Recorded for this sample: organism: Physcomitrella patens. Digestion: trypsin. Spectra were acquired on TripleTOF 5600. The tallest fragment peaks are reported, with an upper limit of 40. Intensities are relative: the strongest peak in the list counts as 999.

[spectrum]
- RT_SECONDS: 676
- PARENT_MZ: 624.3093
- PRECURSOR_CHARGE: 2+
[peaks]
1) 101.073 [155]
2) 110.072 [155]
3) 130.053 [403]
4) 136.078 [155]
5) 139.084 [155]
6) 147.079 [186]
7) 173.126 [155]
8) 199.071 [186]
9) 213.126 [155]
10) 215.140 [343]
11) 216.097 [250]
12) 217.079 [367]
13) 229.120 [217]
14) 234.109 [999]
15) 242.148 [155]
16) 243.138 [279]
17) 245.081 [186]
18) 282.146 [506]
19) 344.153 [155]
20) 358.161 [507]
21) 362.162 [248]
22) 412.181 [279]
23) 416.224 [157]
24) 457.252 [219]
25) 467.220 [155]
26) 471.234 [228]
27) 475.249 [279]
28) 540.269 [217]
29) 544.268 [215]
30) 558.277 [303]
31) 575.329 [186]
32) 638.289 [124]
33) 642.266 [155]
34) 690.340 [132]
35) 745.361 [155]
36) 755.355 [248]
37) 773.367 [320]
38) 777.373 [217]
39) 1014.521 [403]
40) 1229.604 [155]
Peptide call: IEDLSSQLQSQ - 70% or IEDLSSQIQSQ - 25%
Measured neutral mass: 1246.604 Da
Peak assignments, taking the likeliest candidate: 234.109 y(2), 358.161 b(3), 1014.521 b(9), 217.079 y(2)-NH3, 215.140 a(2), 773.367 b(7), 558.277 b(5), 243.138 b(2), 475.249 y(4), 216.097 y(2)-H2O, 362.162 y(3), 755.355 b(7)-H2O, 777.373 y(7), 229.120 DL internal, 540.269 b(5)-H2O, 147.079 y(1), 242.148 QL internal, 344.153 y(3)-H2O, 690.340 y(6)